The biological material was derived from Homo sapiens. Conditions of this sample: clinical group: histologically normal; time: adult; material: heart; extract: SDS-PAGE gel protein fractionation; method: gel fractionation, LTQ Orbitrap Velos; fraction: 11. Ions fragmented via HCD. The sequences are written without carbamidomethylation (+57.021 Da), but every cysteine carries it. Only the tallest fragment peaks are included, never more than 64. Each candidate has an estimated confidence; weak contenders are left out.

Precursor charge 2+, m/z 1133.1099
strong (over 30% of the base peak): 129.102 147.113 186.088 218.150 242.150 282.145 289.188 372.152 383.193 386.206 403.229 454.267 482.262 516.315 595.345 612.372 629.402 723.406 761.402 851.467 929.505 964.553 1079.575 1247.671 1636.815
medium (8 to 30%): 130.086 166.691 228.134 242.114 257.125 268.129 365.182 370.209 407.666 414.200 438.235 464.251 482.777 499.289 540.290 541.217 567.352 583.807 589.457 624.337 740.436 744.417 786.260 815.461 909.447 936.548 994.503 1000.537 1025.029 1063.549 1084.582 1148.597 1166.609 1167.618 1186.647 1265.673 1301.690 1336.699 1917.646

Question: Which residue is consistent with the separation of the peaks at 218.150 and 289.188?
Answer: A gap of 71.038 fits alanine (A), residue mass 71.037.

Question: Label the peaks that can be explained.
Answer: 129.102 -> y1-H2O | 130.086 -> y1-NH3 | 147.113 -> y1 | 186.088 -> internal AN | 218.150 -> y2 | 228.134 -> internal IN | 242.150 -> internal LQ | 257.125 -> internal QQ | 282.145 -> b3 | 289.188 -> y3 | 365.182 -> b4-H2O | 370.209 -> internal LQQ | 372.152 -> internal ANAD | 383.193 -> b4 | 386.206 -> y4-NH3 | 403.229 -> y4 | 414.200 -> internal NADI | 454.267 -> a5 | 464.251 -> b5-H2O | 482.262 -> b5 | 499.289 -> y5-NH3 | 516.315 -> y5 | 567.352 -> a6 | 595.345 -> b6 | 612.372 -> y6-NH3 | 629.402 -> y6 | 723.406 -> b7 | 744.417 -> y7 | 815.461 -> y8 | 851.467 -> b8 | 929.505 -> y9 | 936.548 -> a9 | 964.553 -> b9 | 1000.537 -> y10 | 1079.575 -> b10 | 1084.582 -> y21++ | 1148.597 -> b11-H2O | 1166.609 -> b11 | 1167.618 -> b11 iso1 | 1186.647 -> y12 | 1247.671 -> b12-H2O | 1265.673 -> b12 | 1336.699 -> b13 | 1636.815 -> b16

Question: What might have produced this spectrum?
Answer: PPSTVLQQIDSVANADIINAAK [very strong, 99%]

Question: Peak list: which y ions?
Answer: y1, y2, y3, y4, y5, y6, y7, y8, y9, y10, y12 and y21.